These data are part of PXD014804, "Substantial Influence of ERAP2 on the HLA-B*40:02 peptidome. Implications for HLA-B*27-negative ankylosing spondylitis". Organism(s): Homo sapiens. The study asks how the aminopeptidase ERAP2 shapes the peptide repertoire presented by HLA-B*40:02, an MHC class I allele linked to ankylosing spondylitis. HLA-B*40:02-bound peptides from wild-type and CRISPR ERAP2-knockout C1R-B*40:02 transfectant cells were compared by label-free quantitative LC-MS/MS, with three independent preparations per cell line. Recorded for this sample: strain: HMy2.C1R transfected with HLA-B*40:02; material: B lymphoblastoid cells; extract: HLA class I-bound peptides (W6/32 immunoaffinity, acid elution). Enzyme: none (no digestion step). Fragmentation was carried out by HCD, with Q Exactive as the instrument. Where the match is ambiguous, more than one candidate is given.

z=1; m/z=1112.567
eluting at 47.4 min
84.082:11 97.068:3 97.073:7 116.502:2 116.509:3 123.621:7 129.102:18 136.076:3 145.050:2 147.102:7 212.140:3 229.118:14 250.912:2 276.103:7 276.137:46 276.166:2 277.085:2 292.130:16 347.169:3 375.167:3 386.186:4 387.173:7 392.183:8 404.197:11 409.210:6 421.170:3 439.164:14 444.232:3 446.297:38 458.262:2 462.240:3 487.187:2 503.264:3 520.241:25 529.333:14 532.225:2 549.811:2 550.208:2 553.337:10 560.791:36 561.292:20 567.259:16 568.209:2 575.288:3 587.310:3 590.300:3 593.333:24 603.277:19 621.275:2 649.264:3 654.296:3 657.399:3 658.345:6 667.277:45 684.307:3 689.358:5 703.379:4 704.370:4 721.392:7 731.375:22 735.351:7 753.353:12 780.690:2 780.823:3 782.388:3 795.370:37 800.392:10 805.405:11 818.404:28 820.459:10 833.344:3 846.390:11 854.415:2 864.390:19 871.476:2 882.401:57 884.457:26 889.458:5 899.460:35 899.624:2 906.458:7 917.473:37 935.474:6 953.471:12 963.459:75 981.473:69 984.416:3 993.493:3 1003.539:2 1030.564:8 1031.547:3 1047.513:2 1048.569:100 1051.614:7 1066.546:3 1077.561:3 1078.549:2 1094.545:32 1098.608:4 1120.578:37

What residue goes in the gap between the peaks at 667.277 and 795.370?
Here the gap is 128.093, a match for lysine (K) with its residue mass of 128.095.

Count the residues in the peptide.
Length: 9 residues.

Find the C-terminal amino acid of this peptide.
Leucine or isoleucine, symbol L/I.

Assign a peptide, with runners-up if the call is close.
VEYQM(ox)KSVL - almost certain

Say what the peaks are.
1048.569	p-CH4SO
963.459	b8-H2O
981.473	b8
882.401	b7
667.277	b5
446.297	y4
917.473	b8-CH4SO
795.370	b6
818.404	b7-CH4SO
884.457	y7
520.241	b4
593.333	y5
731.375	b6-CH4SO
603.277	b5-CH4SO
864.390	b7-H2O
567.259	int. YQM(ox)K
529.333	y5-CH4SO
439.164	int. YQM(ox)
229.118	b2
953.471	a8
404.197	int. QM(ox)K
84.082	imm. K-NH3
820.459	y7-CH4SO
392.183	b3
721.392	y6
703.379	y6-H2O
704.370	y6-NH3
649.264	b5-H2O
136.076	imm. Y
462.240	int. M(ox)KSV
421.170	int. EYQ
568.209	int. EYQM(ox)

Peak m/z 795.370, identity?
That's b6 at m/z 795.370, in other words the first 6 residues (VEYQMK), charge 1+.

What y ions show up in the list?
y4, y5, y6 and y7.

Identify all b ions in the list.
b2, b3, b4, b5, b6, b7 and b8.